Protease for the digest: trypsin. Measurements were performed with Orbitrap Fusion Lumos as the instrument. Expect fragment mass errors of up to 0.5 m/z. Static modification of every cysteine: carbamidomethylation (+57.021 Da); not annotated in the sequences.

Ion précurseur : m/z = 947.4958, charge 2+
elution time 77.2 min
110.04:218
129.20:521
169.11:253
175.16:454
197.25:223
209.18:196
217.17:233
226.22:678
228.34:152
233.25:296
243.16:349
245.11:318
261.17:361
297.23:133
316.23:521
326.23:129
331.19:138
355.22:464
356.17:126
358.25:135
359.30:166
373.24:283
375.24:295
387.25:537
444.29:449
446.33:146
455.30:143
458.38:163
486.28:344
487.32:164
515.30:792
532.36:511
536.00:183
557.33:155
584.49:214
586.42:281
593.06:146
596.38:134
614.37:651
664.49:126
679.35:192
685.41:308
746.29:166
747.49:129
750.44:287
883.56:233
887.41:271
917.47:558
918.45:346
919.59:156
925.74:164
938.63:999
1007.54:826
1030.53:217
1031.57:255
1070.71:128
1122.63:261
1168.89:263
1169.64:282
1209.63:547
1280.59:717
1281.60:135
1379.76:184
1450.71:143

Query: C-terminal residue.
Arginine [R].

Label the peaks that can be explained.
y1+ +R at 175.16 | y4+ +PFL at 532.36 | y5+ +F at 679.35 | y6+ +A at 750.44 | y9+ +GAE at 1007.54 | y10+ +D at 1122.63 | y11+ +S at 1209.63 | y12+ +A at 1280.59 | y13+ +V at 1379.76 | y14+ +A at 1450.71 | y17++ +PFA at 883.56 | b2+ +KP at 226.22 | b3+ +F at 373.24 | b4+ +A at 444.29 | b5+ +A at 515.30 | b6+ +V at 614.37 | b7+ +A at 685.41 | b9+ +SD at 887.41 | b2-NH3+ at 209.18 | b3-H2O+ at 355.22 | b6-H2O+ at 596.38 | a6+ at 586.42 | precursor-H2O++ at 938.63 | y12+ isotope at 1281.60

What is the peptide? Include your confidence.
KPFAAVASDGAEAFPFLR (high)